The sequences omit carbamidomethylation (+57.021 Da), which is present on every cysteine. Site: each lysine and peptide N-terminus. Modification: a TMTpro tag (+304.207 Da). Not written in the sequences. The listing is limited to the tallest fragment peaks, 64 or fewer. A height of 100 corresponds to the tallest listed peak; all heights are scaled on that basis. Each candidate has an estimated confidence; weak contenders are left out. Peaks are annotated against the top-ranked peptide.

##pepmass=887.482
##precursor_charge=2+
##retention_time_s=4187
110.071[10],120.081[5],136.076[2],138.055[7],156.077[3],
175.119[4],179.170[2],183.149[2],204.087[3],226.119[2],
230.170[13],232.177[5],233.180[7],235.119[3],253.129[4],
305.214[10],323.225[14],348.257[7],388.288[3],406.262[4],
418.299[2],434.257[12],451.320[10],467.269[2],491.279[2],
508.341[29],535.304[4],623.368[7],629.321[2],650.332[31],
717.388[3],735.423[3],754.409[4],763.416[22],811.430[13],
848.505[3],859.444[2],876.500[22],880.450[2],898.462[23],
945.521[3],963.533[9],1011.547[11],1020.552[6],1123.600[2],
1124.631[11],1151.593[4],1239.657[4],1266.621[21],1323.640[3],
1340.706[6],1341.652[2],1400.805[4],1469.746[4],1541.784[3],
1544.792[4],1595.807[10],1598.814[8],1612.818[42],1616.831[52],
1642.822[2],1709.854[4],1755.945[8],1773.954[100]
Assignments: y1 = 451.320 | y2 = 508.341 | y3 = 623.368 | y4 = 754.409 | y5 = 811.430 | y6 = 898.462 | y7 = 1011.547 | y8 = 1124.631 | y9 = 1239.657 | y10 = 1340.706 | b1 = 434.257 | b2 = 535.304 | b3 = 650.332 | b4 = 763.416 | b5 = 876.500 | b6 = 963.533 | b7 = 1020.552 | b8 = 1151.593 | b9 = 1266.621 | b10 = 1323.640 | y6-H2O = 880.450 | b6-H2O = 945.521 | a1 = 406.262 | a4 = 735.423 | a5 = 848.505 | a8 = 1123.600 | precursor = 1773.954 | tag ion = 305.214
Peptide call: ETDLLSGMDGK, 99%
Modifications: only the fixed ones | Formula: C63[13C]14H130N14[15N]4O26S | Explained intensity: 60% | Backbone bonds with an ion: 10 of 10 | Precursor neutral mass: 1772.949 Da | Stretches of unproven order: none

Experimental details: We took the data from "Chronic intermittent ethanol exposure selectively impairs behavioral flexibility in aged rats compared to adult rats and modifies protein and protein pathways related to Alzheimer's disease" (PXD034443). The sample material stems from Rattus norvegicus. Enzyme: trypsin. MS instrument: Q Exactive HF.